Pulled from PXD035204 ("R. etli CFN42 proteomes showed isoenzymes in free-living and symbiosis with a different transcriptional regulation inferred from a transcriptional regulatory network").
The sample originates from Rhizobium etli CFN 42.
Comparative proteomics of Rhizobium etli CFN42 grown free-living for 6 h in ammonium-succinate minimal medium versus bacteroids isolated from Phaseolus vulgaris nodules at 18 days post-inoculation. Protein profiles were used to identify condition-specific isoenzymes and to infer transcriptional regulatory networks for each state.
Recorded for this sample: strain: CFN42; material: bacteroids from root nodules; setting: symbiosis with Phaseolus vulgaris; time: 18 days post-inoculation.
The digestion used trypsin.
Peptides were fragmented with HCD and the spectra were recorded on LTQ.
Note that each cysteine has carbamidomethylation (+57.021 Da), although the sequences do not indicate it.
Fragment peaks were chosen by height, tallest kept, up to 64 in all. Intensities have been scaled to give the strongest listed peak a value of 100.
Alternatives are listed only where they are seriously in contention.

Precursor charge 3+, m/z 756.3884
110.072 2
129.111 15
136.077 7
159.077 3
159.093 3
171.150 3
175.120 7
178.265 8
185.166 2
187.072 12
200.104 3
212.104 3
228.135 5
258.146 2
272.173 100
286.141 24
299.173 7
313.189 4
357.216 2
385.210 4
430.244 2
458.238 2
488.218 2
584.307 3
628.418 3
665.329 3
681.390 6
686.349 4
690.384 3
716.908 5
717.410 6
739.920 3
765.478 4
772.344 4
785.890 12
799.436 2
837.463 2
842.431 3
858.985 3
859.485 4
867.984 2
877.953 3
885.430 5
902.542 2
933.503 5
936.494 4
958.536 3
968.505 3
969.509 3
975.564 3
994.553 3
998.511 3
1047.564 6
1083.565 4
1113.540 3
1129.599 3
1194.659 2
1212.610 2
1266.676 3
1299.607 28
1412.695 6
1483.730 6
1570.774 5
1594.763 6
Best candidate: GEVVQALPNFEFHILDADPR
Probability: 0.99
Mods: none
Elemental formula: C103H155N27O31
Mass error: +2.3 ppm
Matched intensity: 57%
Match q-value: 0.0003
Measured neutral mass: 2266.143 Da
Fragment matches:
110.072 2 H immonium
129.111 15 unassigned
136.077 7 unassigned
159.077 3 a2
159.093 3 unassigned
171.150 3 unassigned
175.120 7 y1
178.265 8 unassigned
185.166 2 unassigned
187.072 12 b2
200.104 3 QA internal
212.104 3 PN internal
228.135 5 VQ internal
258.146 2 a3
272.173 100 y2
286.141 24 b3
299.173 7 VQA internal
313.189 4 QAL internal
357.216 2 a4
385.210 4 b4
430.244 2 unassigned
458.238 2 y4
488.218 2 PNFE internal
584.307 3 b6
628.418 3 unassigned
665.329 3 unassigned
681.390 6 unassigned
686.349 4 y6
690.384 3 unassigned
716.908 5 unassigned
717.410 6 unassigned
739.920 3 unassigned
765.478 4 unassigned
772.344 4 PNFEFH internal
785.890 12 y13²⁺
799.436 2 y7
837.463 2 unassigned
842.431 3 y14²⁺
858.985 3 unassigned
859.485 4 unassigned
867.984 2 unassigned
877.953 3 y15²⁺
885.430 5 unassigned
902.542 2 unassigned
933.503 5 unassigned
936.494 4 y8
958.536 3 unassigned
968.505 3 unassigned
969.509 3 unassigned
975.564 3 unassigned
994.553 3 unassigned
998.511 3 unassigned
1047.564 6 unassigned
1083.565 4 y9
1113.540 3 unassigned
1129.599 3 unassigned
1194.659 2 unassigned
1212.610 2 y10
1266.676 3 unassigned
1299.607 28 unassigned
1412.695 6 unassigned
1483.730 6 unassigned
1570.774 5 y13
1594.763 6 unassigned